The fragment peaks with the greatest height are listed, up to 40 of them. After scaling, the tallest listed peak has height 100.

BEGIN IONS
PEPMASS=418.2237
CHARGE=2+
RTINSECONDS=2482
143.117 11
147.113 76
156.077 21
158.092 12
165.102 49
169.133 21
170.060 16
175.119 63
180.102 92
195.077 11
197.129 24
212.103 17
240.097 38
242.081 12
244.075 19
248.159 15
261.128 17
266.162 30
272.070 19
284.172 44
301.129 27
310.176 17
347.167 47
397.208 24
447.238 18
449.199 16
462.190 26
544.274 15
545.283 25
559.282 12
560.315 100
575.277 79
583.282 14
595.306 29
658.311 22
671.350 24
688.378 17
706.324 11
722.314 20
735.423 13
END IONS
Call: FQGLQSR
Certainty: fairly high, 90%
Could also be: n/a
Mods: none; Calculated monoisotopic mass: 834.4348 Da; Mass error: -2.3 ppm; Share of listed intensity explained: 19%; Source protein: Isoform 2 of Plakophilin-2 (Pkp2, F1M7L9-2); Protein's organism: Rattus norvegicus; Measured neutral mass: 834.433 Da
Interpreted peaks: y1-NH3 (158.092), y1 (175.119), y5 (560.315), y6-NH3 (671.350), y6 (688.378)

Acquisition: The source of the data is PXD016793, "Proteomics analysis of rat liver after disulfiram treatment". The material is from Rattus norvegicus. Experimental condition: strain: Sprague-Dawley; material: liver; treatment: disulfiram; dose: 100 mg/kg body weight; medium: standard diet; time: 12 weeks. Digestion of the proteins employed trypsin. MS/MS on Q Exactive, fragmentation by HCD.